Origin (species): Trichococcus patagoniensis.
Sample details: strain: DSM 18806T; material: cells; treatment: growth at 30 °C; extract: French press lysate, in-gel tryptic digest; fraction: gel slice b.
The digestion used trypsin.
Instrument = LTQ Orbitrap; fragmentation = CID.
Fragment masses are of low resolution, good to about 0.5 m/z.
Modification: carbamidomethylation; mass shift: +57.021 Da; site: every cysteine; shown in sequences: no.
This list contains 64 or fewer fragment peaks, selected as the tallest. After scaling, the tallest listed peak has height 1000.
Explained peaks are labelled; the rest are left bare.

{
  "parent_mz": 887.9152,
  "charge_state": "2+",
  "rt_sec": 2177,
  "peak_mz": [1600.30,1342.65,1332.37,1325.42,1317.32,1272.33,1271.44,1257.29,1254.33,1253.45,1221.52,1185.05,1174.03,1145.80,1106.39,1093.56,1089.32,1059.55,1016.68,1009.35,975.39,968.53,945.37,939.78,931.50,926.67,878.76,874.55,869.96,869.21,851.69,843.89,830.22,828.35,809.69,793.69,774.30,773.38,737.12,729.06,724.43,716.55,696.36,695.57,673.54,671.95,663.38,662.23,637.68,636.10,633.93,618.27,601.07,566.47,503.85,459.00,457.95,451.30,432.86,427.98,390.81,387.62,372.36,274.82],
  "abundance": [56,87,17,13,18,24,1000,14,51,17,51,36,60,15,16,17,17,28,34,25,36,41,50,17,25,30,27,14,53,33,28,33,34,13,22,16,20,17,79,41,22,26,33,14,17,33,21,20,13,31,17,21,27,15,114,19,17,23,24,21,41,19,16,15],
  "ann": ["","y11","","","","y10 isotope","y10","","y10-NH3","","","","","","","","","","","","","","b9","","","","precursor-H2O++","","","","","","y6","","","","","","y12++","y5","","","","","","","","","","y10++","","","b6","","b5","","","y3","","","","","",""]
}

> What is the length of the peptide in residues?
Peptide length = 15 residues.

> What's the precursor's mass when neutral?
Mass (neutral) 1773.816 Da, computed as (m/z − 1.00728) × 2.

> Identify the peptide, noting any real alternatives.
IGMMAPDQTTYDYLR 0.99

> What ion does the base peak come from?
At m/z 1271.44 the ion is y10, which denotes the last 10 residues (PDQTTYDYLR), charge 1+.

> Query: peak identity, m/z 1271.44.
The peak at m/z 1271.44 is y10: the last 10 residues (PDQTTYDYLR), charge 1+.

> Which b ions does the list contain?
b5, b6 and b9.

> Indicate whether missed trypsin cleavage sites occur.
Zero.